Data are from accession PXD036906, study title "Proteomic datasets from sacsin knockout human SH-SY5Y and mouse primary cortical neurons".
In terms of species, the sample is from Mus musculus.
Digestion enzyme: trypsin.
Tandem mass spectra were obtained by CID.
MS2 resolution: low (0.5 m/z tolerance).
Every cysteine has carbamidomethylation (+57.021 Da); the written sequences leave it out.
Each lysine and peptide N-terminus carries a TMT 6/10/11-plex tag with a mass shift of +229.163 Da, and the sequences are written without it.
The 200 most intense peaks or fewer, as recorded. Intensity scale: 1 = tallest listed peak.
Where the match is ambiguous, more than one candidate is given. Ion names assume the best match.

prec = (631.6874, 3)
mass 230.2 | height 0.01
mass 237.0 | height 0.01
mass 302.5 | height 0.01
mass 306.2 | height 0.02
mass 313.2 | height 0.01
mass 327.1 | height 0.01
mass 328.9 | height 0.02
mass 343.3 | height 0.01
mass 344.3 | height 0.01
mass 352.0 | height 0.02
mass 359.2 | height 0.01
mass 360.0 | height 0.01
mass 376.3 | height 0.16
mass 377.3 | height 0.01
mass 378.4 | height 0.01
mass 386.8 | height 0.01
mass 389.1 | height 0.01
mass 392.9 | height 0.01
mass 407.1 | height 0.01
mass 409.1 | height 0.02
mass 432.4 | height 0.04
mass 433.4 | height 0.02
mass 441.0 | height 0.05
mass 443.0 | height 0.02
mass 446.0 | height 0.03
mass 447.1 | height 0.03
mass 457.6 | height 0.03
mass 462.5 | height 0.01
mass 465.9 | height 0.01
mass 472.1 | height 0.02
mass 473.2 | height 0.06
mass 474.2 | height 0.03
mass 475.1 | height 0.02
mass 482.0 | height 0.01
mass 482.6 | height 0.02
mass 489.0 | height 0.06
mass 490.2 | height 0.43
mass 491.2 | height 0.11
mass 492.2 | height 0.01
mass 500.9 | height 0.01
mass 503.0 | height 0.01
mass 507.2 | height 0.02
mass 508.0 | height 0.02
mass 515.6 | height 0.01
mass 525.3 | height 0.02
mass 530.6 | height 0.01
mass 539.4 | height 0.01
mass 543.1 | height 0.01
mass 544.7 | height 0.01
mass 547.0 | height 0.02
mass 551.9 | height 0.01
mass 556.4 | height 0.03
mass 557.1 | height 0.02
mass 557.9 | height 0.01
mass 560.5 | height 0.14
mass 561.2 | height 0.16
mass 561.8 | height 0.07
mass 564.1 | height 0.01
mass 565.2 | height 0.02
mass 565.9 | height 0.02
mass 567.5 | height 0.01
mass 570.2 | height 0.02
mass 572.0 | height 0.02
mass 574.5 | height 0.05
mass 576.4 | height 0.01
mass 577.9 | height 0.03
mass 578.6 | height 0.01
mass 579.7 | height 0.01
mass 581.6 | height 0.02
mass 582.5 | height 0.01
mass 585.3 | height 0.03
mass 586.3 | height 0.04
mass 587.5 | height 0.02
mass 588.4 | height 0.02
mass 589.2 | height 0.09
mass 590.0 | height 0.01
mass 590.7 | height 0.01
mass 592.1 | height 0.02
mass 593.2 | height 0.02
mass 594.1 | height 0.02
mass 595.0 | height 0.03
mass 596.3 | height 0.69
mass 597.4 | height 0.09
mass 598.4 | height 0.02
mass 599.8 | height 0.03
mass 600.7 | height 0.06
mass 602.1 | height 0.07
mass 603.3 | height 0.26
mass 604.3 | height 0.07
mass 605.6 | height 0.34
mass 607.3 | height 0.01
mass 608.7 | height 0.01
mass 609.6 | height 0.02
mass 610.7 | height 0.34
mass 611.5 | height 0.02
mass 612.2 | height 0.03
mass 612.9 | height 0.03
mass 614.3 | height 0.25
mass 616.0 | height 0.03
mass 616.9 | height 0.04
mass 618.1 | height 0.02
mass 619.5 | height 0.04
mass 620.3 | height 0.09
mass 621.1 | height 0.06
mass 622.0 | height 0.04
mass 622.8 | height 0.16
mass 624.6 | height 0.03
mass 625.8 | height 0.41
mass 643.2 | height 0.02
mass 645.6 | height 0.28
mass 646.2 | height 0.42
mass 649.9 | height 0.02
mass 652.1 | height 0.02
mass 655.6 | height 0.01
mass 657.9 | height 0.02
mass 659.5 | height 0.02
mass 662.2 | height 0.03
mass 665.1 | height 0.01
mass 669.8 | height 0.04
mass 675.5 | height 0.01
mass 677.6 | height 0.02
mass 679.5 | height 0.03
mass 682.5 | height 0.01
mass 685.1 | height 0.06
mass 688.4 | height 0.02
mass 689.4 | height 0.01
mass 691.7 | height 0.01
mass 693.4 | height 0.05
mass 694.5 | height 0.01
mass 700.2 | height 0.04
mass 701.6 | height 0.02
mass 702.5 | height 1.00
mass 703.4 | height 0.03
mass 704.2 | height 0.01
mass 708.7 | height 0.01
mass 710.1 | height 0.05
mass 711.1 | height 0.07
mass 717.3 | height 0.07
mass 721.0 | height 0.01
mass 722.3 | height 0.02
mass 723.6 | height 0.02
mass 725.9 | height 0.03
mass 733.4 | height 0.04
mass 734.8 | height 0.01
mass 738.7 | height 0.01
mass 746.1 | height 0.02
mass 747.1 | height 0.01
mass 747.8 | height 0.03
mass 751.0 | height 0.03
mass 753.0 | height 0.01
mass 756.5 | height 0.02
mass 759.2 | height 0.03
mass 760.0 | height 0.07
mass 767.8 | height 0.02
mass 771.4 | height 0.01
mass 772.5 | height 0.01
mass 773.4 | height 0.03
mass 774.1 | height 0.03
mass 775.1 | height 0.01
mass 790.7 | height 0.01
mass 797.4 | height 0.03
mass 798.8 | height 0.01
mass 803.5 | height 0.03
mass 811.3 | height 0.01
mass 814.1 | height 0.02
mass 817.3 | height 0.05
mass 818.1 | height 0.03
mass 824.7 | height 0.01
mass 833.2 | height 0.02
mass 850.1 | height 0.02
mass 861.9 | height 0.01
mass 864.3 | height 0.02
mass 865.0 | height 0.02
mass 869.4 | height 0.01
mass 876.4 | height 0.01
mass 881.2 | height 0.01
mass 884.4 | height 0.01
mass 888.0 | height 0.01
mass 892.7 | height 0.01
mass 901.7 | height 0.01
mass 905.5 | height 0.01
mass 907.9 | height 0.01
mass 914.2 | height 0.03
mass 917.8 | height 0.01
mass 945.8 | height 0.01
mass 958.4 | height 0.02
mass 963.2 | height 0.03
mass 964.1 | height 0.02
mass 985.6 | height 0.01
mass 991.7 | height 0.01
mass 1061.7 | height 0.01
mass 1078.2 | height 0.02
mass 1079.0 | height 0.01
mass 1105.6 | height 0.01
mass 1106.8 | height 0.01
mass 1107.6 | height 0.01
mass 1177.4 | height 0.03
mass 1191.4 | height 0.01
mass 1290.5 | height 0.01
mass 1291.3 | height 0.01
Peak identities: y1 +K 376.3; y2 +N 490.2; y3 +I 603.3; y5 +AV 773.4; b5 700.2; b8 2+ +YQE 561.2; b9 2+ +A 596.3; b10 2+ +V 646.2; y4 or b11 2+ 702.5; parent-H2O 3+ 625.8; y1 iso1 377.3; y2 iso1 491.2; y3 iso1 604.3
Sequences that fit:
#1 NLDGAYQEAVINK | 0.99
Chemical formula: C78[13C]8H139N19[15N]2O26 | Calculated mass: 1892.0409 Da | Precursor mass error: -0.3 ppm | Share of listed intensity explained: 40% | Bonds covered: 6 of 12 | Protein: AT-rich interactive domain-containing protein 4B (Arid4b, A2CG63) | Organism: Mus musculus | Order not shown by the fragments: N1-A5, Y6-E8